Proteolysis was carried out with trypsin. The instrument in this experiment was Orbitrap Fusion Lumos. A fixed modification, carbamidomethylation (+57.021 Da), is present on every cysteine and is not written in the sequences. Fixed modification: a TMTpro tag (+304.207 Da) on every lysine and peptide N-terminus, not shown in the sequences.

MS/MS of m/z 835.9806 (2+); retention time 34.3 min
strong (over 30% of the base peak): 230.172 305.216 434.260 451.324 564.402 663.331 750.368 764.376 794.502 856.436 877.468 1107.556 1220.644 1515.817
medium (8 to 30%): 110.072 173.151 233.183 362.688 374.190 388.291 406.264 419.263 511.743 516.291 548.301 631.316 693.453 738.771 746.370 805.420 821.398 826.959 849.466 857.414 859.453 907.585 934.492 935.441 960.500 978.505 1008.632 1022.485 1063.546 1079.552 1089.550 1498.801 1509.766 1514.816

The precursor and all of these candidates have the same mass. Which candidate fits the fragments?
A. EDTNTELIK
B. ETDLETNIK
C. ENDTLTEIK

C - ENDTLTEIK.

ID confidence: near certain
Fragment matches:
b3	663.331
y1	451.324
b7	1107.556
b4	764.376
y4	794.502
y2	564.402
b5	877.468
tag ion	305.216
b1	434.260
b8	1220.644
y3	693.453
b6	978.505
b6-H2O	960.500
b2	548.301
a1	406.264
y6	1008.632
b5-H2O	859.453
y5	907.585
b7-H2O	1089.550
a5	849.466
b4-H2O	746.370